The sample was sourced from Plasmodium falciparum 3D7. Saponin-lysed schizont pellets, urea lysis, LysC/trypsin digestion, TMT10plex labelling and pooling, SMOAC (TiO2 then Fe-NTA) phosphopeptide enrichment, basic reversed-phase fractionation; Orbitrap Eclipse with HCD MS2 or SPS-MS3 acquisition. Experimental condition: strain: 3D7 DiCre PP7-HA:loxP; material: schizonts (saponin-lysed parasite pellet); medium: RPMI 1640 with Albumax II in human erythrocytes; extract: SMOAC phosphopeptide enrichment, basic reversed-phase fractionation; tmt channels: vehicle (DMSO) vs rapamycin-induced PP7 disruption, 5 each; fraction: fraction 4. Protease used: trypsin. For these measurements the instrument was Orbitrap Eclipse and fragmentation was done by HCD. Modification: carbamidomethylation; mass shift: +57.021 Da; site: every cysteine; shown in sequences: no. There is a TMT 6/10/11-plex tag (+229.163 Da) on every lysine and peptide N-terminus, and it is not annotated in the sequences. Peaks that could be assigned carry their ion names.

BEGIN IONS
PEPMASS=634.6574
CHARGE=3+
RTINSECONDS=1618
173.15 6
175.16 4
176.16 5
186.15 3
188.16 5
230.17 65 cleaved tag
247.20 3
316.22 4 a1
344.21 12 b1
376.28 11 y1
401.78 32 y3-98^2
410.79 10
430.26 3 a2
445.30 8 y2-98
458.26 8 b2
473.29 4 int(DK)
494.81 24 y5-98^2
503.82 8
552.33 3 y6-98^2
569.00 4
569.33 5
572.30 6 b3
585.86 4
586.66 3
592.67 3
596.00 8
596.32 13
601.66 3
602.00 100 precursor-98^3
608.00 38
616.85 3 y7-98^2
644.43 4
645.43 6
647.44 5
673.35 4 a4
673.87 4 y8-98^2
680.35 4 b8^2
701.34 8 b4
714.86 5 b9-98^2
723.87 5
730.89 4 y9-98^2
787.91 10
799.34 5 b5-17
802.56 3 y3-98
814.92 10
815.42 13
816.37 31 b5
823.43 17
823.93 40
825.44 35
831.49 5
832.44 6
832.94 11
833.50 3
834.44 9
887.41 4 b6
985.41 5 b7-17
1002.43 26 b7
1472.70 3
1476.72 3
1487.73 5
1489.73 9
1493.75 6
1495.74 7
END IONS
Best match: NNNEDADKS[+79.9663]K
Estimated probability: 0.99
Runners-up: n/a
Error: +0.2 ppm; Protein: CRAL/TRIO domain-containing protein, putative (PF3D7_0920700, Q8I2U6); Protein positions: 415-424; Measured neutral mass: 1900.950 Da; Residues the ladder does not order: none